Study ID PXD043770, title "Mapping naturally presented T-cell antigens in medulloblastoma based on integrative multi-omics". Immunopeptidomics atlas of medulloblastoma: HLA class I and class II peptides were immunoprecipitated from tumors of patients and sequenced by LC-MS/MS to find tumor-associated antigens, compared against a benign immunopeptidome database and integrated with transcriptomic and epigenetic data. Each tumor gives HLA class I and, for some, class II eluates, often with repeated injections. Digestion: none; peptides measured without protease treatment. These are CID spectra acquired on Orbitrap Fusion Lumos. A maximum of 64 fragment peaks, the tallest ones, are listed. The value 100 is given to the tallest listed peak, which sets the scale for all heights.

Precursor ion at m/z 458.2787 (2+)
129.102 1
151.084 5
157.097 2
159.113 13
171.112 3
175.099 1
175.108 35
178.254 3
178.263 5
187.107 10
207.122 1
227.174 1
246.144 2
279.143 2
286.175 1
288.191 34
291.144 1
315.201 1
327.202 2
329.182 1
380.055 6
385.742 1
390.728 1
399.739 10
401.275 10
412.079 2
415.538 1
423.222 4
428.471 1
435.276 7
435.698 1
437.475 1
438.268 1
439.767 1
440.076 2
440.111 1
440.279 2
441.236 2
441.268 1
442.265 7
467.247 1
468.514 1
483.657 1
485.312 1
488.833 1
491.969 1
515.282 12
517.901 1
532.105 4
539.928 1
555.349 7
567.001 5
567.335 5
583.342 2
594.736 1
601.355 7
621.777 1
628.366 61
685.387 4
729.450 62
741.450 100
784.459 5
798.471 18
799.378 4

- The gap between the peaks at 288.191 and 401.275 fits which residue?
  The observed gap, 113.084, agrees with the residue mass of leucine or isoleucine (L/I), 113.084.

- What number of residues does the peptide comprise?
  Residues: 9.

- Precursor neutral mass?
  That works out to 914.543 Da: (m/z − 1.00728) × 2.

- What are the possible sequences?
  {"SVKEAIIGV": "confident"}

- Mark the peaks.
  175.108 -> y2; 288.191 -> y3; 401.275 -> y4; 601.355 -> y6; 729.450 -> y7; 187.107 -> b2; 315.201 -> b3; 515.282 -> b5; 628.366 -> b6; 741.450 -> b7; 798.471 -> b8; 399.739 -> b8 2+; 157.097 -> y2-H2O; 583.342 -> y6-H2O; 159.113 -> a2; 171.112 -> internal IG; 227.174 -> internal II; 329.182 -> internal KEA; 442.265 -> internal KEAI

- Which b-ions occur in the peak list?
  b2, b3, b5, b6, b7 and b8.

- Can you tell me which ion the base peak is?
  mz=741.450; ion=b7; description=the first 7 residues (SVKEAII), charge 1+